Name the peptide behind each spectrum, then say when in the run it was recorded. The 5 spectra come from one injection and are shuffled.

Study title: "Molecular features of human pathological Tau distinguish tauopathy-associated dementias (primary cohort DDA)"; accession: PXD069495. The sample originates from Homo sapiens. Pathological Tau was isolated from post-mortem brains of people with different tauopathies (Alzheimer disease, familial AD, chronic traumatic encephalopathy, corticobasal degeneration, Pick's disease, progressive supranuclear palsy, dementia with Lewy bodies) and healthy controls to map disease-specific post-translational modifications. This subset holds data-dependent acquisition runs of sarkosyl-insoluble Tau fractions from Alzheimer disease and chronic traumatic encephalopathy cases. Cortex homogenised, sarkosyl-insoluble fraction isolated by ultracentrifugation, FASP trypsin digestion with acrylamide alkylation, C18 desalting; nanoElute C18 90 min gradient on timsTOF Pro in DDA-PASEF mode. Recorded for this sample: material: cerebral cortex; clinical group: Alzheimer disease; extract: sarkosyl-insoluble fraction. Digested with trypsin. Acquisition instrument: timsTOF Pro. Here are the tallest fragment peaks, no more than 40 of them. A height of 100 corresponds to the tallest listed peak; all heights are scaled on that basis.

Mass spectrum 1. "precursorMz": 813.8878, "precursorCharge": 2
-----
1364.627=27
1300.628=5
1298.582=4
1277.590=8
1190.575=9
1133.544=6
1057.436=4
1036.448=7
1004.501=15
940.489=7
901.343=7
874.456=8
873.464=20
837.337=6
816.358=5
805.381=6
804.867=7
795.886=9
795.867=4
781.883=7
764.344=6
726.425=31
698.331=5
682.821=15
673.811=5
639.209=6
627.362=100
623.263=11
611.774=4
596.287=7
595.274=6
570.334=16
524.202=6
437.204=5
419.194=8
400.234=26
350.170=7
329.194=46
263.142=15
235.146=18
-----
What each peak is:
627.36 y(7)
329.19 y(3)
726.43 y(8)
1364.63 y(14)
400.23 y(4)
873.46 y(9)
235.15 a(2)
570.33 y(6)
1004.50 y(10)
263.14 b(2)
682.82 y(14)++
623.26 b(6)
1190.58 y(12)
419.19 b(4)-H2O
1277.59 y(13)
350.17 b(3)
804.87 parent-H2O++
901.34 b(8)
781.88 parent-CH4SO++
595.27 a(6)
805.38 parent-NH3++
1133.54 y(11)
673.81 y(14)-H2O++
437.20 b(4)
1300.63 y(14)-CH4SO
1057.44 b(10)
1298.58 b(13)
Likeliest peptide: YVSSGEMM[Oxidation]VGGLAPGR [98%]
Eluted at 47.4 min

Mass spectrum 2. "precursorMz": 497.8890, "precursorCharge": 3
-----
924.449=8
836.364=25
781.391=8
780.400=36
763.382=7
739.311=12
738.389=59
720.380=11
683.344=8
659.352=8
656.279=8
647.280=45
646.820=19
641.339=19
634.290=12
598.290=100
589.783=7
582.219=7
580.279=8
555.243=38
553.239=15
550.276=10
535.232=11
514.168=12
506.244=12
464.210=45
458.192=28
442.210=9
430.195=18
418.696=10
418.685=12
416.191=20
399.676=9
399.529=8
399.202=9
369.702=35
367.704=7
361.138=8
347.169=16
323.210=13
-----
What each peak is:
598.29 y(12)-H3PO4++
738.39 y(7)-H3PO4
647.28 y(12)++
555.24 y(10)++
369.70 y(7)-H3PO4++
458.19 internal-PSSGE
836.36 y(7)
416.19 y(4)-H3PO4
646.82 y(13)-H3PO4++
641.34 y(6)-H3PO4
347.17 y(3)
323.21 internal-PPK
418.69 y(7)++
506.24 y(10)-H3PO4++
514.17 y(4)
739.31 y(6)
924.45 y(9)-H3PO4
361.14 internal-SSGE
656.28 b(7)
Likeliest peptide: TPPSSGEPPKS[Phospho]GDR [98%]
Eluted at 2.7 min

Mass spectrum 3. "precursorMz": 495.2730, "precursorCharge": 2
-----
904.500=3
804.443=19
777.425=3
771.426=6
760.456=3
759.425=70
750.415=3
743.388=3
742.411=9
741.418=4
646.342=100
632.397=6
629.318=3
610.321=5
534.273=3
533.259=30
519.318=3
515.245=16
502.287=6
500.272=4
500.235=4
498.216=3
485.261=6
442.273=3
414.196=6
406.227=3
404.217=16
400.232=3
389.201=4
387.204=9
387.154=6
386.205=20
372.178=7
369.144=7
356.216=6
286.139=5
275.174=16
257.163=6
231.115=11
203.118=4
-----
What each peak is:
646.34 y(5)
533.26 y(4)
386.21 y(3)-H2O
275.17 y(2)
515.25 y(4)-H2O
404.22 y(3)
372.18 internal-LEE
369.14 internal-EEQ-H2O
257.16 b(2)
387.15 internal-EEQ
500.24 internal-LEEQ
629.32 y(5)-NH3
Likeliest peptide: KQSLEEQK [95%]
Eluted at 49.2 min

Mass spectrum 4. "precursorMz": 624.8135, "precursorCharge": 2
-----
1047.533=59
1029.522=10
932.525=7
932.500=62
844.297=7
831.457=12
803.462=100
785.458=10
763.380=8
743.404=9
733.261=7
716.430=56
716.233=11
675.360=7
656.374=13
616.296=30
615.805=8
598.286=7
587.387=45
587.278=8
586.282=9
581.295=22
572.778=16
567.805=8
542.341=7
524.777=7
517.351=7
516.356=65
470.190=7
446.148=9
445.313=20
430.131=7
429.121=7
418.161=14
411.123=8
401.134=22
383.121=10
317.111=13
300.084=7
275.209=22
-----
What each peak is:
803.46 y(8)
516.36 y(5)
932.50 y(9)
1047.53 y(10)
716.43 y(7)
587.39 y(6)
616.30 parent-NH3++
581.30 y(11)++
275.21 y(2)
445.31 y(4)
572.78 y(11)-NH3++
317.11 b(3)
716.23 b(7)-NH3
785.46 y(8)-H2O
1029.52 y(10)-H2O
446.15 b(4)
615.81 parent-H2O++
300.08 b(3)-NH3
733.26 b(7)
844.30 b(9)-NH3
429.12 b(4)-NH3
Likeliest peptide: SNDESEAAGLKK [99%]
Eluted at 34.3 min

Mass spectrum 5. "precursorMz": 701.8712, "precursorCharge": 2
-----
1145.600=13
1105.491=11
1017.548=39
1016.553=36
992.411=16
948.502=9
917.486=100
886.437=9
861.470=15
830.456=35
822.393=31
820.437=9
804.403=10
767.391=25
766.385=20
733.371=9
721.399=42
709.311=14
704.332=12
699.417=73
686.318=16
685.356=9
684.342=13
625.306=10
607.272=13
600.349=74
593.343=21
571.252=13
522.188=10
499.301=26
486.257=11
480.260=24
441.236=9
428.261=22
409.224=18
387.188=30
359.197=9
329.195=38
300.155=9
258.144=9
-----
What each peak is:
917.49 y(9)
600.35 y(6)
699.42 y(7)
1017.55 y(10) M+1
329.20 y(3)
1016.55 y(10)
830.46 y(8)
387.19 b(4)
499.30 y(5)
428.26 y(4)
686.32 b(7)-H2O
1145.60 y(11)
704.33 b(7)
486.26 b(5)
886.44 b(9)-H2O
300.16 internal-GLE
258.14 b(3)
Likeliest peptide: SGLEVSMVTAVPGR [99%]
Eluted at 60.6 min